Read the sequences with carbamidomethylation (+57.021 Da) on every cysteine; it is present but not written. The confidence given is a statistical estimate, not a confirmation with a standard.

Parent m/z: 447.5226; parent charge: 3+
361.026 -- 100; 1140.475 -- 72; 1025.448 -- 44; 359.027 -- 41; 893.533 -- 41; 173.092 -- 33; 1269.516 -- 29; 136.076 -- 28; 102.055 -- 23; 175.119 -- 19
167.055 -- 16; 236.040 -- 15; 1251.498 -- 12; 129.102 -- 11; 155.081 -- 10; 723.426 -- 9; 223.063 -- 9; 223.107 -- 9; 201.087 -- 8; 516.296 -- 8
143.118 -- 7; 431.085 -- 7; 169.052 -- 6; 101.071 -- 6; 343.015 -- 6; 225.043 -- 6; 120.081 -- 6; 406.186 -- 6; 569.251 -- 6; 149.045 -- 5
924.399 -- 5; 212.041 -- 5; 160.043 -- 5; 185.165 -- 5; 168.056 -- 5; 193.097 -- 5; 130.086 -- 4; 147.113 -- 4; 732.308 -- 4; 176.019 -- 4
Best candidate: unknown

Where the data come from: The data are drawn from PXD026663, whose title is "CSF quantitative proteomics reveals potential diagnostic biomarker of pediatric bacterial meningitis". Organism of origin: Homo sapiens. Experimental condition: material: cerebrospinal fluid. Proteolysis was carried out with trypsin. The spectra were recorded on Q Exactive. Peaks come from MaxQuant's processed lists, in which most multiply charged fragments are given as 1+.